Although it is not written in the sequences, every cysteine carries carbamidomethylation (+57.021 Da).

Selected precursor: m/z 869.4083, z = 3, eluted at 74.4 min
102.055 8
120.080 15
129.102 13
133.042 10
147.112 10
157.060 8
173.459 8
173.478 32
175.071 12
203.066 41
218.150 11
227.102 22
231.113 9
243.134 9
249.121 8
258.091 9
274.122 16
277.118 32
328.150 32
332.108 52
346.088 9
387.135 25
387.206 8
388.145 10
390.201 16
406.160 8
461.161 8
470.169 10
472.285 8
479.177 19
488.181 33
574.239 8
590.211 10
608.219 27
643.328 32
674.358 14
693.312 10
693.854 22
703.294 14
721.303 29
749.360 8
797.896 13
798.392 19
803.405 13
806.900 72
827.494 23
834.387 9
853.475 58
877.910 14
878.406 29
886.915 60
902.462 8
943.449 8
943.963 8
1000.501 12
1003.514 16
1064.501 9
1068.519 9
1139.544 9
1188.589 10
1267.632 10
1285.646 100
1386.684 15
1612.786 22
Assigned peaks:
* 1285.646 = y_12
* 806.900 = y_15^2
* 886.915 = y_16^2
* 332.108 = b_3
* 203.066 = b_2
* 488.181 = CPET internal
* 328.150 = PET internal
* 277.118 = EF internal
* 643.328 = y_12^2
* 878.406 = y_16-NH3^2
* 721.303 = b_6
* 608.219 = b_5
* 387.135 = CPE internal
* 227.102 = PE internal
* 1612.786 = y_15
* 693.854 = y_13^2
* 798.392 = y_15-NH3^2
* 479.177 = b_4
* 1003.514 = y_9
* 274.122 = IC internal
* 390.201 = FEL internal
* 1386.684 = y_13
* 120.080 = imm F
* 674.358 = y_6
* 703.294 = b_6-H2O
* 877.910 = y_16-H2O^2
* 797.896 = y_15-H2O^2
* 129.102 = y_1-H2O
* 803.405 = y_7
* 175.071 = a_2
* 218.150 = y_2
* 1188.589 = y_11
* 133.042 = imm C(cam)
* 147.112 = y_1
* 693.312 = a_6
* 590.211 = b_5-H2O
* 1267.632 = y_12-H2O
* 834.387 = b_7
* 243.134 = EL internal
* 258.091 = CP internal
* 943.449 = y_17^2
* 387.206 = LIC internal
* 102.055 = imm E
* 749.360 = y_14-H2O^2
* 406.160 = EFE internal
* 249.121 = EF-CO internal
* 902.462 = y_8
* 461.161 = b_4-H2O
Proposed peptides:
  SDEFELICPETPGQTVEHTAFAK (prob. 99%)
PTMs: only the fixed ones; Mass error: +0.9 ppm; Share of listed intensity explained: 81%; Backbone bonds with an ion: 16 of 22; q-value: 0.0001; Neutral mass: 2605.203 Da; Order taken from the database: S1-D2, P9-E10, G13-Q14, H18-F21

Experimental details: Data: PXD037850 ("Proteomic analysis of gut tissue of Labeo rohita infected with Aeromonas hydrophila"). The sample was obtained from Labeo rohita. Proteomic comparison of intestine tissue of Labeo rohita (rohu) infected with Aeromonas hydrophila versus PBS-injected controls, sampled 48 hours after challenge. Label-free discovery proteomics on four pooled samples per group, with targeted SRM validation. Conditions of this sample: material: intestine tissue; treatment: vehicle (PBS injection); time: 48 hours post infection. Protease for the digest: trypsin. Which instrument and fragmentation? Orbitrap Fusion and HCD.